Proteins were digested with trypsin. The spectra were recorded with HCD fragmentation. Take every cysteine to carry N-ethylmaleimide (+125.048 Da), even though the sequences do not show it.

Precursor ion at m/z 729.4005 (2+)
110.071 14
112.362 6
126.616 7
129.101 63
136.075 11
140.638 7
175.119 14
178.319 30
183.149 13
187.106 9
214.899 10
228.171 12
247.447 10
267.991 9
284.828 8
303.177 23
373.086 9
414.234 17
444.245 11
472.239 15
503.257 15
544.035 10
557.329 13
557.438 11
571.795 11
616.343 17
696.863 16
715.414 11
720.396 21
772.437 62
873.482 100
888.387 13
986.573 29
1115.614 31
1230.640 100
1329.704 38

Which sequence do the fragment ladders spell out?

The uncharged mass of the precursor at m/z 729.4005 (2+) is 1456.786 Da.

y series read C-terminus first; origin at water plus a proton (19.018):
y1 175.119: +156.101 = R
y2 303.177: +128.058 = Q
y4 503.257: +200.080 = perhaps A + E (order unknown)
y5 616.343: +113.086 = L/I
y6 715.414: +99.071 = V
y7 772.437: +57.023 = G
y8 873.482: +101.045 = T
y9 986.573: +113.091 = L/I
y10 1115.614: +129.041 = E
y11 1230.640: +115.026 = D
y12 1329.704: +99.064 = V
Step from the final y ion to the whole peptide (MH+): 128.09 = K

Beginning at a proton (1.007), read the b ions from the N-terminus:
b2 228.171: +227.164 = perhaps K + V (order unknown)
b4 472.239: +244.068 = perhaps D + E (order unknown)

What the steps support is KVDELTGVL[gap 200.080]QR; they leave the rest open. L is written for L/I.

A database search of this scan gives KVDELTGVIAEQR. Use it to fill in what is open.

- AE: calculated 200.080, observed 200.080
The whole peptide comes to 1456.789 Da, against 1456.786 measured.

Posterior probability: 99%
Ions assigned:
  175.12 y1
  228.17 b2
  303.18 y2
  444.25 a4
  472.24 b4
  503.26 y4
  616.34 y5
  715.41 y6
  720.40 precursor-H2O++
  772.44 y7
  873.48 y8
  986.57 y9
  1115.61 y10
  1230.64 y11
  1329.70 y12